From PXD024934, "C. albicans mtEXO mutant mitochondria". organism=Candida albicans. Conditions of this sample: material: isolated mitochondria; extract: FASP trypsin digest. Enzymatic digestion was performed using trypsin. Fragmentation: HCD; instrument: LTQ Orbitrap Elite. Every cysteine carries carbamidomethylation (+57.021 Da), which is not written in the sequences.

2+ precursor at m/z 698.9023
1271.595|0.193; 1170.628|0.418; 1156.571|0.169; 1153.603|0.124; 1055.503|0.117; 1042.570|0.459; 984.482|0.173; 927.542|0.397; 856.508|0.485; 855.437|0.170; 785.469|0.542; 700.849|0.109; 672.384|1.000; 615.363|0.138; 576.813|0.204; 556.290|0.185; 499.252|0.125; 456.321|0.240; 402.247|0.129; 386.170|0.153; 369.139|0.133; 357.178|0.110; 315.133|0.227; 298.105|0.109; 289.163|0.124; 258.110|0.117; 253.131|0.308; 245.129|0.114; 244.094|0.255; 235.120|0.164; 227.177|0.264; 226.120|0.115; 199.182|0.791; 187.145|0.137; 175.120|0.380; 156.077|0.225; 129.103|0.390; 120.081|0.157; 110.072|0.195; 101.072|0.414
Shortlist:
1. IIQDAAIGNVLNR, 0.99
PTMs: none
Formula: C60H105N19O19
Explained intensity: 66%
Backbone bonds with an ion: 10 of 12
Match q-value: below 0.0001
From protein: acetyl-CoA C-acyltransferase (FOX3, Q5AJ90)
Residues: 59-71
Organism: Candida albicans
Observed mass: 1395.790 Da
Residues whose order the peaks leave open: N9-V10
Ion assignments:
- y6, 672.384
- a2, 199.182
- y7, 785.469
- y8, 856.508
- y10, 1042.570
- y11, 1170.628
- immonium Q, 101.072
- y9, 927.542
- y1, 175.120
- b2, 227.177
- internal-QD, 244.094
- internal-QDA, 315.133
- y11-H2O++, 576.813
- internal-QDAA, 386.170
- y5, 615.363
- y3, 402.247
- y2, 289.163
- y11-NH3, 1153.603
- internal-DAA, 258.110
- internal-IQD, 357.178